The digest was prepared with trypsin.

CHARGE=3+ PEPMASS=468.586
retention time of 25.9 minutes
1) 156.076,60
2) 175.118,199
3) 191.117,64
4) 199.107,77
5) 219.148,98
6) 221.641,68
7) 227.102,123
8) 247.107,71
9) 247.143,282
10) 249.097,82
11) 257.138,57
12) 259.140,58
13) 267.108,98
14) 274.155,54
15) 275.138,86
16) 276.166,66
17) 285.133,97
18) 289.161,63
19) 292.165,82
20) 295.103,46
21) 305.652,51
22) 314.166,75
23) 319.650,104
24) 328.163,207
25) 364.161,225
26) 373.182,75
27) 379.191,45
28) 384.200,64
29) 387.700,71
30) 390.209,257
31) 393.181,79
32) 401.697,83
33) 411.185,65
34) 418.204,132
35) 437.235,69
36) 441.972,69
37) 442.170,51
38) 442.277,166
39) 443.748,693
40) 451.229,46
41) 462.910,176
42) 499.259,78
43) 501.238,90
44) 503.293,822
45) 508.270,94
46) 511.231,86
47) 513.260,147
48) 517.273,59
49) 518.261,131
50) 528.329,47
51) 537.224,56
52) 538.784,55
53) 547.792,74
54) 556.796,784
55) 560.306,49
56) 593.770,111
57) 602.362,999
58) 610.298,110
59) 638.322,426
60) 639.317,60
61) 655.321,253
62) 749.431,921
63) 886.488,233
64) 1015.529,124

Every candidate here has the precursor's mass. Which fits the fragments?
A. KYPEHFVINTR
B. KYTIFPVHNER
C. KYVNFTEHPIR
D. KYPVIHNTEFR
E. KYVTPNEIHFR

Answer: A
Matched b and y ions: 18 for A, 5 for B, 4 for C, 7 for D and 4 for E.

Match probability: 0.99
Fragment annotation: {"y5+": 602.36, "y6+": 749.43, "y4+": 503.29, "y9++": 556.80, "y7++": 443.75, "y10++": 638.32, "internal FV": 247.14, "y3+": 390.21, "b5+": 655.32, "y7+": 886.49, "internal PEH": 364.16, "b5++": 328.16, "y1+": 175.12, "precursor-NH3+++": 462.91, "b4+": 518.26, "y8+": 1015.53, "internal PE": 227.10, "internal PEHFV": 610.30, "b5-NH3++": 319.65, "internal FV-CO": 219.15, "internal EH": 267.11, "internal HF": 285.13, "y8++": 508.27, "b4-NH3+": 501.24, "b2-NH3+": 275.14, "internal PEHF": 511.23, "b6++": 401.70, "b2+": 292.17, "internal EH-H2O": 249.10, "b6-NH3++": 393.18, "b8-NH3++": 499.26, "internal PE-CO": 199.11, "y3-NH3+": 373.18, "y9-H2O++": 547.79, "y2+": 276.17, "internal HFV": 384.20, "y2-NH3+": 259.14, "internal HF-CO": 257.14, "b2-H2O+": 274.16, "b7++": 451.23}